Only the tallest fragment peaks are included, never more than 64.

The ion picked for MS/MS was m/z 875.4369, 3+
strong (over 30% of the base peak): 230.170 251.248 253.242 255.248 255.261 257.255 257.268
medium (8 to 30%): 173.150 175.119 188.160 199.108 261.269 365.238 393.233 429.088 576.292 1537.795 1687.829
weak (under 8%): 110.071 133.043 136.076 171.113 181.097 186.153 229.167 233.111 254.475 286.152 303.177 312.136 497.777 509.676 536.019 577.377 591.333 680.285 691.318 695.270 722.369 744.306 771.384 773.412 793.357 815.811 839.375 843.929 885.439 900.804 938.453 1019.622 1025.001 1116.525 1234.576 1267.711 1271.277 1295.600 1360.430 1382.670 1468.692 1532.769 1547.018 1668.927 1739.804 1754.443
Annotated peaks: y(1) at 175.12; y(2) at 303.18; y(4) at 576.29; y(5) at 691.32; y(10) at 1537.80; y(16)^2+ at 1116.53; b(1) at 393.23; b(3) at 591.33; b(4) at 722.37; b(5) at 885.44; b(10) at 1687.83; b(13)^2+ at 1025.00; y(2)-17 at 286.15; a(1) at 365.24; PTMYSD internal at 695.27; Imm-C(cam) at 133.04; Imm-Y at 136.08; whole tag at 230.17
Best candidate: [+229.1629]-YPTMYSDK[+229.1629]ENVFN[+0.9840]C[+57.0215]IQR, probability 0.99
Bond coverage: 10 of 16; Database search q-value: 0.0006; Species: Cyprinodon variegatus

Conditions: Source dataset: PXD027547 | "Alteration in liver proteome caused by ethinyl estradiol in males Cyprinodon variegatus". This sample is of Cyprinodon variegatus origin. Conditions of this sample: run type: fraction series; material: liver; sex: male; TMT mix: 5 ethinyl estradiol 100 ng/L pools and 5 solvent control (DMSO) pools; time: 7 days exposure. The proteins underwent trypsin digestion. The mass spectrometer was LTQ Orbitrap Elite.